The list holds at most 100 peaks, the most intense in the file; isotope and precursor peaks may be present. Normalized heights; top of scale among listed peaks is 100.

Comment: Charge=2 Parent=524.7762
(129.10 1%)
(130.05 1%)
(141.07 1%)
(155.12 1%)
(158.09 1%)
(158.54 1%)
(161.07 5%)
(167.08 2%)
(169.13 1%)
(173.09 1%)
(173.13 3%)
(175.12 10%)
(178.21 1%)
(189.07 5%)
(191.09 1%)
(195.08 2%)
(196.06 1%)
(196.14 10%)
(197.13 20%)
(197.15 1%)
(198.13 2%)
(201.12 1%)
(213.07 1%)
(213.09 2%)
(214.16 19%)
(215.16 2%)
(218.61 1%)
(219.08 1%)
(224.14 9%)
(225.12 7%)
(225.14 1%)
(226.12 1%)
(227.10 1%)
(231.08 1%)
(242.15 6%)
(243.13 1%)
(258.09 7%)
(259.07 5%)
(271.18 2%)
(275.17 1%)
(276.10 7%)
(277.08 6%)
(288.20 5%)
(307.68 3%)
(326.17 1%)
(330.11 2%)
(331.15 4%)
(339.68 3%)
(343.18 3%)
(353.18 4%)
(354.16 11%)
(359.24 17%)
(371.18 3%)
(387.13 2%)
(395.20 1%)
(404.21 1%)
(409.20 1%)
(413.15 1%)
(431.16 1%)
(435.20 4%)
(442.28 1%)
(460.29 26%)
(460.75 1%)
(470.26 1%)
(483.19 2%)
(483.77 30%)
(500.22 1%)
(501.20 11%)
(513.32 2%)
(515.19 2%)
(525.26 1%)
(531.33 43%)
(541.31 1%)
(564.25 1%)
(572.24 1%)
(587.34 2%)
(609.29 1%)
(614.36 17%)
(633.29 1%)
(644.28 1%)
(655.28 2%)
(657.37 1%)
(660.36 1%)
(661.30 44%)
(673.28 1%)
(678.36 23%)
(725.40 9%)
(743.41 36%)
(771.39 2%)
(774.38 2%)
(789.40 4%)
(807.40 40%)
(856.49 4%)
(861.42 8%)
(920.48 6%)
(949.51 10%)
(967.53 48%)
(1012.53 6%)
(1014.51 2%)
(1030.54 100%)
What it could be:
- QLEM[Oxidation]ATALR, probability 99%
PTMs: oxidation on M4 | Precursor mass error: -0.4 ppm | Explained intensity: 45% | Cleavages seen: 8 of 8 | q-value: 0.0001 | Protein match: Multifunctional protein ADE2 (LOC113494584, A0A7E5VKG6) | Location: 406-414 | Order taken from the database: none
Assigned peaks: 175.12 is y1, 288.20 is y2, 359.24 is y3, 460.29 is y4, 531.33 is y5, 678.36 is y6, 339.68 is y6 2+, 807.40 is y7, 404.21 is y7 2+, 920.48 is y8, 460.75 is y8 2+, 242.15 is b2, 158.09 is y1-NH3, 271.18 is y2-NH3, 442.28 is y4-H2O, 513.32 is y5-H2O, 614.36 is y6-CH4SO, 660.36 is y6-H2O, 307.68 is y6-CH4SO 2+, 743.41 is y7-CH4SO, 789.40 is y7-H2O, 395.20 is y7-H2O 2+, 856.49 is y8-CH4SO, 224.14 is b2-H2O, 225.12 is b2-NH3, 353.18 is b3-H2O, 354.16 is b3-NH3, 500.22 is b4-H2O, 501.20 is b4-NH3, 572.24 is b5-NH3, 673.28 is b6-NH3, 214.16 is a2, 215.16 is a2 isotope, 225.14 is b2-H2O isotope

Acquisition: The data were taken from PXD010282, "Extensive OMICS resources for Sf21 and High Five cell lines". Organisms in this study: Spodoptera frugiperda and Trichoplusia ni. The sample: strain: High Five; material: cells; extract: tryptic peptides, high pH reversed-phase prefractionated; method: MaxQuant Andromeda peak list, HCD FTMS. Protein cleavage by trypsin. Multiply charged fragments may be listed at their singly charged m/z, since the data were charge-deconvoluted.